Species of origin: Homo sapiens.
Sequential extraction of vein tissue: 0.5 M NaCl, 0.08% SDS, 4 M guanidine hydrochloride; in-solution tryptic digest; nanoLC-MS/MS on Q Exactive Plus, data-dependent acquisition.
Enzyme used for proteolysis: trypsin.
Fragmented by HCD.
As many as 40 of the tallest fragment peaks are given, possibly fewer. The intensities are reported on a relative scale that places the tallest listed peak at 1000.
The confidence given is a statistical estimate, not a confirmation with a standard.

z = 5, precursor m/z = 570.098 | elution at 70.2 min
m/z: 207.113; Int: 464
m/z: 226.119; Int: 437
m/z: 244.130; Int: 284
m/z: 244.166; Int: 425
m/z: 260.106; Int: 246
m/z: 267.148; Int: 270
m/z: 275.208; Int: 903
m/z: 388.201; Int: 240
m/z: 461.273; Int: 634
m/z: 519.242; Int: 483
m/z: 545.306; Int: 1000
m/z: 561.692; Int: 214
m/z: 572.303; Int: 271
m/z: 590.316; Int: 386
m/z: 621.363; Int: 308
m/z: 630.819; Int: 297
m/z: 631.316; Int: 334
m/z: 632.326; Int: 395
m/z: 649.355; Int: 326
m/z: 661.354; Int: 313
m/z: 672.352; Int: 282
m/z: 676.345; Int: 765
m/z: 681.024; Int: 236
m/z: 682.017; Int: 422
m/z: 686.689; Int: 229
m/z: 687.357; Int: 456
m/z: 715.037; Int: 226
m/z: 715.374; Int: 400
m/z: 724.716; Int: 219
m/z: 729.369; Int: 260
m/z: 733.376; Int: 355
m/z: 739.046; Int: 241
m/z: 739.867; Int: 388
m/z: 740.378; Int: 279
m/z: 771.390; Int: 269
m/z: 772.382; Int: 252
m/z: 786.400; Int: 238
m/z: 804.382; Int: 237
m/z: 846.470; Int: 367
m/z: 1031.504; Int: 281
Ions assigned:
mz,ion
275.208,y2 +KK
461.273,y4 +AD
590.316,y5 +E
661.354,y6 +A
630.819,y11^2+
687.357,y12^2+ +I
682.017,y18^3+
724.716,y19^3+ +K
686.689,b17^3+
729.369,b18^3+ +Q
572.303,y5-H2O
772.382,y7-NH3
786.400,b6-NH3
631.316,y11^2+ 13C
Candidates, best first: {"(carb)-KMQMLKLDKENAIDRAEQAEADKK": 0.45, "(carb)-KMQMLKLDKENALDRAEQAEADKK": 0.45}
Observed mass: 2845.454 Da